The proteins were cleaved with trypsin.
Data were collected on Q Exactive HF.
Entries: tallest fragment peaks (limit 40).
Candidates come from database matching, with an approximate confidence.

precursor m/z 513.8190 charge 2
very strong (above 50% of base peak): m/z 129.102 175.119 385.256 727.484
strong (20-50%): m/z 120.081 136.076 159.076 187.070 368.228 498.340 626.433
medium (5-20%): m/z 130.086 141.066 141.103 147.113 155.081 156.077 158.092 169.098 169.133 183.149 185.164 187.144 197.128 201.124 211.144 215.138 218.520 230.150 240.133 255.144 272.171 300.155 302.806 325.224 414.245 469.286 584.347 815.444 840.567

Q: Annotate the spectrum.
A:
175.119  y(1)
385.256  y(3)
498.340  y(4)
626.433  y(5)
727.484  y(6)
840.567  y(7)
187.070  b(2)
300.155  b(3)
158.092  y(1)-NH3
368.228  y(3)-NH3
159.076  a(2)
183.149  int. IP-CO
187.144  int. LT-CO
197.128  int. LT-H2O
211.144  int. IP
215.138  int. LT
230.150  int. TK

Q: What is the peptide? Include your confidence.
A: GELTKIPLR
Reliability: 99%

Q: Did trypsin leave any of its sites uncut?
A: The chain stayed uncut after K5, which makes 1.

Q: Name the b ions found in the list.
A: b2 and b3.

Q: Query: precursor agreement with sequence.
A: m/z (calc) = 513.8189; error = +0.1 ppm.